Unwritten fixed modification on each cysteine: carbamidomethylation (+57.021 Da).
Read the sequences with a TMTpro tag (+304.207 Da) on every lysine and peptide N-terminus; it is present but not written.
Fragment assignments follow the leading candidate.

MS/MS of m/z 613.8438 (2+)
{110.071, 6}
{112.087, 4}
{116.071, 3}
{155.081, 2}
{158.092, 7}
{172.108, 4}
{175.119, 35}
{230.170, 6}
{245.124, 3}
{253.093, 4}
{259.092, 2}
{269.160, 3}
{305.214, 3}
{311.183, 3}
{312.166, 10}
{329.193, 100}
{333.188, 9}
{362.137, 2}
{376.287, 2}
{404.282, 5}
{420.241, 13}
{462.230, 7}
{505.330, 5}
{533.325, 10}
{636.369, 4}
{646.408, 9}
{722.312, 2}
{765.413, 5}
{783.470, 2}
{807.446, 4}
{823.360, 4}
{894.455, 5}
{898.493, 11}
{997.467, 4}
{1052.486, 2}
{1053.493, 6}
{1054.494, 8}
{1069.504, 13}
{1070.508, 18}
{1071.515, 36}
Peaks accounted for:
175.119 → y(1) +R
329.193 → y(3) +PG
807.446 → y(7)
420.241 → b(1) +D
533.325 → b(2) +I
646.408 → b(3) +I
783.470 → b(4) +H
898.493 → b(5) +D
158.092 → y(1)-NH3
311.183 → y(3)-H2O
312.166 → y(3)-NH3
505.330 → a(2)
155.081 → internal-PG
253.093 → internal-HD
110.071 → immonium H
112.087 → immonium R-NH3
305.214 → intact tag
Peptide call: DIIHDPGR [0.99]
Modified residues: only the fixed ones | Share of listed intensity explained: 60% | Source protein: Large ribosomal subunit protein uL2 (RPL8, P62917) | Protein's organism: Homo sapiens | Neutral mass: 1225.673 Da | Order not fixed by the main ion series: P6-G7
Probably mixed in: VTMEEASR (2+), giving y(3) 333.188, y(4) 462.230, b(3) 636.369, y(6) 722.312, b(4) 765.413, y(7) 823.360, b(5) 894.455

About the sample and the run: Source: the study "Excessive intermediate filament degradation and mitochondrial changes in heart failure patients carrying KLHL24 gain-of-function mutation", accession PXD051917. Sample origin: Homo sapiens. The digestion used trypsin. These are HCD spectra acquired on Orbitrap Exploris 480.